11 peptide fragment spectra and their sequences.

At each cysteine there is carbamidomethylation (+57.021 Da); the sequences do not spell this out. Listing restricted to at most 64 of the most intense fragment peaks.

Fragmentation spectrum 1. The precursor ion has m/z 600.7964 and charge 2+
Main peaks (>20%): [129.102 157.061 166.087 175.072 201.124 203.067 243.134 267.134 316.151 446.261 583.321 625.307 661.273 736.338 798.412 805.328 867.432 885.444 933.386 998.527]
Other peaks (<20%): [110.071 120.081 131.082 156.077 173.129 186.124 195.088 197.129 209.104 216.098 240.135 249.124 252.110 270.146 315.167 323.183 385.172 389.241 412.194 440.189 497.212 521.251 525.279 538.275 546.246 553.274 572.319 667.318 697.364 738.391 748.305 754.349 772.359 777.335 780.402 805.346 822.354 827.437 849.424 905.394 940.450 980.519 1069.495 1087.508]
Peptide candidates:
1. SDLSTNHGKEL (prob. 99%)
Mods: none
Calculated mass: 1199.5782 Da
Peak identities: 885.444 (y8+); 203.067 (b2+); 243.134 (y2-H2O+); 998.527 (y9+); 583.321 (y5+); 867.432 (y8-H2O+); 175.072 (a2+); 201.124 (int LS); 798.412 (y7+); 316.151 (b3+); 446.261 (y4+); 323.183 (int HGK); 186.124 (int GK); 1069.495 (b10+); 980.519 (y9-H2O+); 697.364 (y6+); 440.189 (int STNH); 385.172 (b4-H2O+); 110.071 (imm. H); 216.098 (int TN); 940.450 (b9+); 780.402 (y7-H2O+); 195.088 (int HG); 252.110 (int NH); 173.129 (int LS-CO); 389.241 (y3+); 315.167 (int GKE)

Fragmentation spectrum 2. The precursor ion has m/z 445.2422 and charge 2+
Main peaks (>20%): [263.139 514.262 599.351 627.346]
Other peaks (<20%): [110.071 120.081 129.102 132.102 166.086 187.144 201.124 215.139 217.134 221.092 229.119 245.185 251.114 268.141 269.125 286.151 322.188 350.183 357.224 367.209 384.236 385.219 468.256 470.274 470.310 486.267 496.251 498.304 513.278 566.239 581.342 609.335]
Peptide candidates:
1. ERVELPF (prob. 95%)
Mods: none
Calculated mass: 888.4705 Da
Peak identities: 514.262 (b4+); 263.139 (y2+); 627.346 (b5+); 599.351 (a5+); 486.267 (a4+); 269.125 (b2-NH3+); 286.151 (b2+); 385.219 (b3+); 496.251 (b4-H2O+); 357.224 (a3+); 609.335 (b5-H2O+); 367.209 (b3-H2O+); 229.119 (int VE); 166.086 (y1+); 498.304 (int RVEL); 120.081 (imm. F); 268.141 (b2-H2O+); 201.124 (int VE-CO)

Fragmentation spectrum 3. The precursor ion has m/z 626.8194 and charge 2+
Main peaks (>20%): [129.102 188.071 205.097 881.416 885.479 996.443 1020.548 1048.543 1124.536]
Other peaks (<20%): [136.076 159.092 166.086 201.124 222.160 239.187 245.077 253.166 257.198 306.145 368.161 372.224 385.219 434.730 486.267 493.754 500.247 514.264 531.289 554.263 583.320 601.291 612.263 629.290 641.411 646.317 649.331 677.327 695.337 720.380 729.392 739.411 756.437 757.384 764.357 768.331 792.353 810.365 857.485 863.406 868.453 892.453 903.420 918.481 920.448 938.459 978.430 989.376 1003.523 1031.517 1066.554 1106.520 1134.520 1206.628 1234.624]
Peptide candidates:
1. KKDIRDEYW (prob. 99%)
Mods: none
Calculated mass: 1251.6248 Da
Peak identities: 996.443 (y7+); 881.416 (y6+); 1124.536 (y8+); 1048.543 (b8+); 1020.548 (a8+); 885.479 (b7+); 205.097 (y1+); 136.076 (imm. Y); 159.092 (imm. W); 1031.517 (b8-NH3+); 768.331 (y5+); 368.161 (y2+); 756.437 (b6+); 514.264 (int IRDE); 857.485 (a7+); 257.198 (b2+); 739.411 (b6-NH3+); 868.453 (b7-NH3+); 372.224 (b3+); 385.219 (int DIR); 1106.520 (y8-H2O+); 434.730 (b7-NH3++); 500.247 (int DIRD); 641.411 (b5+); 554.263 (y8-NH3++); 239.187 (b2-H2O+); 978.430 (y7-H2O+); 863.406 (y6-H2O+); 245.077 (int DE)

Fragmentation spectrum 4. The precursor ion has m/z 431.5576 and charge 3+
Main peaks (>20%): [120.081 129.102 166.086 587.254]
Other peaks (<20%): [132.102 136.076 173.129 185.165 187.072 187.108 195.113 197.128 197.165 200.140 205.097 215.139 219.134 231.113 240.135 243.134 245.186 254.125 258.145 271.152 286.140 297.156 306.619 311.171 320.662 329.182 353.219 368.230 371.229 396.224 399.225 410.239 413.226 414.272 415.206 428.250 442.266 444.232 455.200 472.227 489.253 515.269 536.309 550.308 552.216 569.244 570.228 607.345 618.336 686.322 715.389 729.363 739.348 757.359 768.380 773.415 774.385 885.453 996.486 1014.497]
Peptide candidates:
1. NRGSGDVAKELF (prob. 99%)
Mods: none
Calculated mass: 1291.6521 Da
Peak identities: 587.254 (b6+); 120.081 (imm. F); 166.086 (y1+); 757.359 (b8+); 200.140 (int AK); 686.322 (b7+); 329.182 (int AKE); 472.227 (b5+); 607.345 (y5+); 729.363 (a8+); 1014.497 (b10+); 996.486 (b10-H2O+); 240.135 (int KE-H2O); 254.125 (b2-NH3+); 442.266 (int AKEL); 215.139 (int EL-CO); 570.228 (b6-NH3+); 271.152 (b2+); 536.309 (y4+); 243.134 (int EL); 371.229 (int KEL); 444.232 (a5+); 311.171 (int AKE-H2O); 286.140 (int DVA); 415.206 (b4+); 428.250 (int VAKE); 739.348 (b8-H2O+); 569.244 (b6-H2O+); 353.219 (int KEL-H2O); 258.145 (int KE); 455.200 (b5-NH3+); 885.453 (b9+)

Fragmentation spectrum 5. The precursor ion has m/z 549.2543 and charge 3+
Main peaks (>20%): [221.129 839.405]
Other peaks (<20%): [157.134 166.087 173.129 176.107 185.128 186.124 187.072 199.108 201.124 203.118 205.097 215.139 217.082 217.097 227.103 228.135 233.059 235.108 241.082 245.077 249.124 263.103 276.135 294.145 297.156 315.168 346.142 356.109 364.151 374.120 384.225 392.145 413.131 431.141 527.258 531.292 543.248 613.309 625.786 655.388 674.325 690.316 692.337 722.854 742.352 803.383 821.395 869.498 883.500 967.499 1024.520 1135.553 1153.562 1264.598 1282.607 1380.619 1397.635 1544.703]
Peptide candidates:
1. TFDEEGKPEGSRFF (prob. 99%)
Mods: none
Calculated mass: 1644.7420 Da
Peak identities: 839.405 (y7+); 221.129 (a2+); 186.124 (int GK); 613.309 (y5+); 245.077 (int DE); 1024.520 (y9+); 1397.635 (y12+); 742.352 (y6+); 217.082 (int DE-CO); 1153.562 (y10+); 249.124 (b2+); 967.499 (y8+); 1135.553 (y10-H2O+); 1282.607 (y11+); 263.103 (int FD); 297.156 (int EGK-H2O); 374.120 (int DEE); 821.395 (y7-H2O+); 364.151 (b3+); 527.258 (int PEGSR); 235.108 (int FD-CO); 166.087 (y1+); 315.168 (int EGK); 1544.703 (y13+); 1380.619 (y12-NH3+); 431.141 (int DEEG); 1264.598 (y11-H2O+); 227.103 (int PE); 346.142 (b3-H2O+); 199.108 (int PE-CO); 392.145 (int FDE); 543.248 (precursor-H2O+++); 674.325 (int PEGSRF); 187.072 (int EG); 690.316 (y12-H2O++); 356.109 (int DEE-H2O)

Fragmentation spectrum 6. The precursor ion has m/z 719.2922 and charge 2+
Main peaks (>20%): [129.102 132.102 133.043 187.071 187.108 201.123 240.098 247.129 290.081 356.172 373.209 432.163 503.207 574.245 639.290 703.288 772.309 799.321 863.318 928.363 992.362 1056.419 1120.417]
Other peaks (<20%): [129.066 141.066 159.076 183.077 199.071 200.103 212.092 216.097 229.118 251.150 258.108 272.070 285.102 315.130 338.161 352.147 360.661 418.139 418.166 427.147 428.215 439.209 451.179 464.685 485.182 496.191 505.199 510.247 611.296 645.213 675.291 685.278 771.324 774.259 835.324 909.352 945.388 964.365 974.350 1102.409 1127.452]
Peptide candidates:
1. AFHM(ox)AECEQADL (prob. 99%)
Mods: oxidation on M4
Calculated mass: 1436.5701 Da
Peak identities: 703.288 (b6+); 992.362 (b8+); 356.172 (b3+); 503.207 (b4+); 247.129 (y2+); 863.318 (b7+); 574.245 (b5+); 639.290 (b6-CH4SO+); 928.363 (b8-CH4SO+); 240.098 (int EQ-H2O); 290.081 (int EC); 799.321 (b7-CH4SO+); 187.071 (int AD); 132.102 (y1+); 432.163 (b7++); 1056.419 (b9-CH4SO+); 133.043 (imm. C(cam)); 1120.417 (b9+); 418.139 (int CEQ); 229.118 (y2-H2O+); 272.070 (int EC-H2O); 485.182 (int HM(ox)AE); 510.247 (b5-CH4SO+); 352.147 (b6++); 974.350 (b8-H2O+); 835.324 (a7+); 258.108 (int EQ); 439.209 (b4-CH4SO+); 159.076 (int AD-CO); 675.291 (a6+); 685.278 (b6-H2O+); 315.130 (int QAD); 285.102 (int HM(ox)); 428.215 (y4-H2O+); 338.161 (b3-H2O+); 1102.409 (b9-H2O+); 1127.452 (b10-CH4SO+); 964.365 (a8+); 200.103 (int QA)

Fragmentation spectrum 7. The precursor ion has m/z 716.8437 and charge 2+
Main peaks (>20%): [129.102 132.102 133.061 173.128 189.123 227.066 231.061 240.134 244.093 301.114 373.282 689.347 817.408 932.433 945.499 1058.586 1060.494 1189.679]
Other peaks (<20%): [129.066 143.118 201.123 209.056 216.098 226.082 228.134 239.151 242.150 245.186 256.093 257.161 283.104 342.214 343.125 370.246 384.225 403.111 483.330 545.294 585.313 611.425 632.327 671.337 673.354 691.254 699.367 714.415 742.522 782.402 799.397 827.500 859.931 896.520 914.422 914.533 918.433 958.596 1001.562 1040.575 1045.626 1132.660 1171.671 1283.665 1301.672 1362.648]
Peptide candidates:
1. VKNLDETVDDDGL (prob. 90%)
Mods: none
Calculated mass: 1431.6729 Da
Peak identities: 189.123 (y2+); 132.102 (y1+); 782.402 (b7-H2O+); 699.367 (b6+); 342.214 (b3+)

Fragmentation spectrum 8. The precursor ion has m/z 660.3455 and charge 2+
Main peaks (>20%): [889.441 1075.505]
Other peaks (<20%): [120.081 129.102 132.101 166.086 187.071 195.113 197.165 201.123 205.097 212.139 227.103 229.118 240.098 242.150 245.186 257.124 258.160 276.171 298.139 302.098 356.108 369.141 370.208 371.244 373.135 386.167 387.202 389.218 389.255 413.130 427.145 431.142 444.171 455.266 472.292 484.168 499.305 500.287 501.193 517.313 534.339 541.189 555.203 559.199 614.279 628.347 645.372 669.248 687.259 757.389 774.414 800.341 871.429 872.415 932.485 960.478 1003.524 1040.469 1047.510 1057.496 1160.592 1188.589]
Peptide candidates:
1. KFLQQEDADLL (prob. 99%)
Mods: none
Calculated mass: 1318.6769 Da
Peak identities: 1075.505 (b9+); 889.441 (b7+); 132.101 (y1+); 245.186 (y2+); 389.255 (b3+); 201.123 (int DL-CO); 500.287 (b4-NH3+); 774.414 (b6+); 517.313 (b4+); 960.478 (b8+); 302.098 (int DAD); 645.372 (b5+); 1057.496 (b9-H2O+); 187.071 (int DA); 242.150 (int LQ); 229.118 (int DL); 628.347 (b5-NH3+); 872.415 (b7-NH3+); 276.171 (b2+); 757.389 (b6-NH3+); 1188.589 (b10+); 373.135 (int QED); 120.081 (imm. F); 257.124 (int QQ); 371.244 (b3-H2O+); 871.429 (b7-H2O+); 431.142 (int EDAD); 1160.592 (a10+); 501.193 (int QQED); 370.208 (int LQQ); 444.171 (int QEDA); 386.167 (int QQE); 932.485 (a8+); 499.305 (b4-H2O+); 389.218 (int FLQ); 258.160 (b2-H2O+); 1047.510 (a9+)

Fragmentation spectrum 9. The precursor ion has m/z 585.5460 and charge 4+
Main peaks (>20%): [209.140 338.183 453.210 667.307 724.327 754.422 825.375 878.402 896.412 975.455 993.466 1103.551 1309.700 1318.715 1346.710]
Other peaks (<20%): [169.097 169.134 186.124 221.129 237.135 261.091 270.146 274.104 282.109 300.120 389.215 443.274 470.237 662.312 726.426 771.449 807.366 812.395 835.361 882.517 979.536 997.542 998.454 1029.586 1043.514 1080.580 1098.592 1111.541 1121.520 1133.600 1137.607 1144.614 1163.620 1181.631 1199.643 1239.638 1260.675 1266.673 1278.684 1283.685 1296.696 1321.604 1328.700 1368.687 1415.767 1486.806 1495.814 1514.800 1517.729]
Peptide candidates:
1. GKTRPDVKDTTFPATGDVDRY (prob. 99%)
Mods: none
Calculated mass: 2338.1553 Da
Peak identities: 825.375 (y7+); 724.327 (y6+); 975.455 (y9-H2O+); 896.412 (y8+); 667.307 (y5+); 1346.710 (b12+); 878.402 (y8-H2O+); 338.183 (y2+); 1318.715 (a12+); 993.466 (y9+); 453.210 (y3+); 754.422 (b7+); 1328.700 (b12-H2O+); 882.517 (b8+); 1181.631 (b11-H2O+); 1199.643 (b11+); 1098.592 (b10+); 997.542 (b9+); 169.097 (b2-NH3+); 1080.580 (b10-H2O+); 443.274 (b4+); 1486.806 (a14+); 1514.800 (b14+); 186.124 (b2+); 807.366 (y7-H2O+); 979.536 (b9-H2O+); 274.104 (int TGD); 726.426 (a7+); 270.146 (b3-NH3+); 470.237 (int TRPD)

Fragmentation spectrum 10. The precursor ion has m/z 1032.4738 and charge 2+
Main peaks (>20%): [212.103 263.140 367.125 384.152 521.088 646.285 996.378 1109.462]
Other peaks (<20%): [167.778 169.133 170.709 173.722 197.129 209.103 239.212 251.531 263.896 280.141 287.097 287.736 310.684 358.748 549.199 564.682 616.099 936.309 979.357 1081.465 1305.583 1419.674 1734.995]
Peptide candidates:
1. AHANGGSGNDDIPVIPNGDPF (prob. 90%)
Mods: none
Calculated mass: 2062.9344 Da
Peak identities: 384.152 (int PNGD); 646.285 (y6+); 263.140 (y2+); 996.378 (b11+); 1109.462 (b12+); 212.103 (int PN); 1305.583 (b14+); 979.357 (b11-NH3+); 1081.465 (a12+); 280.141 (b3+); 197.129 (int PV); 169.133 (int PV-CO); 287.097 (int GND); 209.103 (b2+)

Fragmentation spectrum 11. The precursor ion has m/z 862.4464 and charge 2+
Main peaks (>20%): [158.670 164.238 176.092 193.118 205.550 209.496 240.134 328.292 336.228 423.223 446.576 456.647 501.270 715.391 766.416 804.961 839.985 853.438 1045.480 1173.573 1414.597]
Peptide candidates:
1. KDEKKDDEGKKKEF (prob. 90%)
Mods: none
Calculated mass: 1722.8788 Da
Peak identities: 1173.573 (b10+); 501.270 (b4+); 715.391 (b12++); 853.438 (precursor-H2O++); 1045.480 (b9+); 423.223 (y3+)

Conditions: The sample under study is from Caenorhabditis elegans. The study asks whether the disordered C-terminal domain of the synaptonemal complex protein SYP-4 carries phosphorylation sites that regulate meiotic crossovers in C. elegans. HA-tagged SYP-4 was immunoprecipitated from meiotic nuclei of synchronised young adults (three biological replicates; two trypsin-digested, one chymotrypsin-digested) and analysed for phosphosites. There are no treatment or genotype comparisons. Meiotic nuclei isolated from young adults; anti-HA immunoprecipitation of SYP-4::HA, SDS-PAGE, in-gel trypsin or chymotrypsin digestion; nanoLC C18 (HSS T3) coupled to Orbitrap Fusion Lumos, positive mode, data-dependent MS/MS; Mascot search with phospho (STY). Peptides were generated by digestion with chymotrypsin.